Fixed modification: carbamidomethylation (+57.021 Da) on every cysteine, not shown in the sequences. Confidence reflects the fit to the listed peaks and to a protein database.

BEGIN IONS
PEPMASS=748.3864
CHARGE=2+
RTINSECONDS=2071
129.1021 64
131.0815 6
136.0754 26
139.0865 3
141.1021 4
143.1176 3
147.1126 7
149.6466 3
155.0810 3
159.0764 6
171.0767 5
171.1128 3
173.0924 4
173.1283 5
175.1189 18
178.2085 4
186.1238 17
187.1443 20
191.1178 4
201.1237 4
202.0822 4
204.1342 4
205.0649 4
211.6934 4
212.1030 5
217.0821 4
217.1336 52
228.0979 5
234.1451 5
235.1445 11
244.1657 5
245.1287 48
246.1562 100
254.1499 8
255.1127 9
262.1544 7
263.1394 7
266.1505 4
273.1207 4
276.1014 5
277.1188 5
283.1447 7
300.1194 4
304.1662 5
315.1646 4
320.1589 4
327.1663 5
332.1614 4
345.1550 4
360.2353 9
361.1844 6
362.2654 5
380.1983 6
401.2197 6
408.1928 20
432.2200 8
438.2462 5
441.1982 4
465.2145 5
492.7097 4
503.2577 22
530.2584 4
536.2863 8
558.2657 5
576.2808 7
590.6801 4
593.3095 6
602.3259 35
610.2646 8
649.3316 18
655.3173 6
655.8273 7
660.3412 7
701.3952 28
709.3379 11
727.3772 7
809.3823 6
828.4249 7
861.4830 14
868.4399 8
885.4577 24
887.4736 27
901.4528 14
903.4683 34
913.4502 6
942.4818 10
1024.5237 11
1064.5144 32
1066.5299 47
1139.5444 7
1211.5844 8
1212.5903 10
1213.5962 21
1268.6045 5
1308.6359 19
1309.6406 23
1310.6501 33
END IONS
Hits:
1. GKPFYW[Oxidation]VVAADAR (prob. 90%)
Modified residues: oxidation on W6; Explained intensity: 43%; Backbone bonds with an ion: 11 of 12; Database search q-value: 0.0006; From protein: Small ribosomal subunit protein bS16 (rpsP, A5FKD9); Residues: 14-26; Order taken from the database: G1-K2
Peak identities: 136.0754 = imm Y, 175.1189 = y1, 186.1238 = b2, 246.1562 = y2, 266.1505 = b3-NH3, 361.1844 = y3, 401.2197 = int W[Oxidation]VV, 408.1928 = int PFY, 432.2200 = y4, 465.2145 = int YW[Oxidation]V, 503.2577 = y5, 536.2863 = int KPFY, 576.2808 = b5-NH3, 593.3095 = b5, 602.3259 = y6, 610.2646 = int PFYW[Oxidation], 655.8273 = y11++, 701.3952 = y7, 709.3379 = int PFYW[Oxidation]V, 885.4577 = y8-H2O, 903.4683 = y8, 1066.5299 = y9, 1213.5962 = y10, 1310.6501 = y11

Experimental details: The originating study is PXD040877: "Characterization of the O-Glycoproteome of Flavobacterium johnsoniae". The sample material stems from Flavobacterium johnsoniae UW101. Recorded for this sample: strain: UW101; extract: SDS-PAGE gel bands, trypsin digest. Proteolytic enzyme: trypsin. Instrument of acquisition: Orbitrap Fusion Lumos.